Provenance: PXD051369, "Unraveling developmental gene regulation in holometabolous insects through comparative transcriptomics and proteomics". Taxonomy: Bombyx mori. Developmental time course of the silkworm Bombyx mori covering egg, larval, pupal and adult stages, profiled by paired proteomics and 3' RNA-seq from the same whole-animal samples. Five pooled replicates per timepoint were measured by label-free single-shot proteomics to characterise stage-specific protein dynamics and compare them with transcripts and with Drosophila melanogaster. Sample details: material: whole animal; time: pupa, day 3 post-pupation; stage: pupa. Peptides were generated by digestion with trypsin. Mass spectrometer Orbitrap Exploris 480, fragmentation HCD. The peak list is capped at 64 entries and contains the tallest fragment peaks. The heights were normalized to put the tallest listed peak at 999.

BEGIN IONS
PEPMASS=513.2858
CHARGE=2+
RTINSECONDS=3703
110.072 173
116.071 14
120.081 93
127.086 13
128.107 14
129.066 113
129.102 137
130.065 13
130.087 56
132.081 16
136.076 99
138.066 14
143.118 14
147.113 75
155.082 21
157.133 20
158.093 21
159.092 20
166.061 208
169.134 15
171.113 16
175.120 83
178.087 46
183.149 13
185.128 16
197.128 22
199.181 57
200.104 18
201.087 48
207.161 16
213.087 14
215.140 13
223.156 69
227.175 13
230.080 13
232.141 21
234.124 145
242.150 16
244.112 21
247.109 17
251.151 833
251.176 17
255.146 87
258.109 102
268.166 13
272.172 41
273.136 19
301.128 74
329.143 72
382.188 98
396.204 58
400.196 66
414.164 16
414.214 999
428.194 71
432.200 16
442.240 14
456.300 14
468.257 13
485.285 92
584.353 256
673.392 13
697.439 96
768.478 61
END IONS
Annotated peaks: 584.353 y6 | 129.066 b2 | 258.109 b3 | 697.439 y7 | 255.146 y2-NH3 | 175.120 y1 | 329.143 b4 | 768.478 y8 | 272.172 y2 | 158.093 y1-NH3
Rank 1: GAEAIAGALPR
How sure: 0.90
Runners-up: n/a
Modifications: none
Formula: C44H76N14O14
Precursor error: -9.3 ppm
Share of listed intensity explained: 19%
Bond coverage: 6 of 10
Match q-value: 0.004
Source protein: Ran-GTPase activating protein 1 C-terminal domain-containing protein (A0A8R1WH66)
Taxon: Bombyx mori
Precursor neutral mass: 1024.557 Da
Order taken from the database: G1-A2, A6-L9